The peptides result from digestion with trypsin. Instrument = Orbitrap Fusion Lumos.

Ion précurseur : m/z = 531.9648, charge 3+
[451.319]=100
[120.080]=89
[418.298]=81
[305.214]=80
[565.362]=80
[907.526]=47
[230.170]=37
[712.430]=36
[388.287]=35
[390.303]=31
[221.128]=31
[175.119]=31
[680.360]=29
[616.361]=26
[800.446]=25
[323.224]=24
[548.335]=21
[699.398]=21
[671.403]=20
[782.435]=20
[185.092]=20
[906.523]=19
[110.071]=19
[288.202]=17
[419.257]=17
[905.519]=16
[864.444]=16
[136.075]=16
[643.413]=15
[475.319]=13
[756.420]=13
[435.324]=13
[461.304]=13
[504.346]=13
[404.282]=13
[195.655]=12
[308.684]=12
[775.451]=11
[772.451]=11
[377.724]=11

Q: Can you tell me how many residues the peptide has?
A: Its length is 8 residues.

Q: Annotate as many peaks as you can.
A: y1 +K(tmtpro) 451.319, y2 +N 565.362, y3 +F 712.430, b1 +(tmtpro)-I 418.298, b3 +DM(ox) 680.360, y2-NH3 548.335, b3-CH4SO 616.361, b5-H2O 864.444, a1 390.303, Imm-F 120.080, intact tag 305.214

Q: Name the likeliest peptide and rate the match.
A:
1. (tmtpro)-IDM(ox)TTFNK(tmtpro) (prob. 99%)

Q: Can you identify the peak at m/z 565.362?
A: It is y2 at m/z 565.362: the last 2 residues (NK), charge 1+.

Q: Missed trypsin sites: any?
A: No missed sites.

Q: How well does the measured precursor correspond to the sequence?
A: m/z calculated: 531.9649. Resulting error: -0.2 ppm.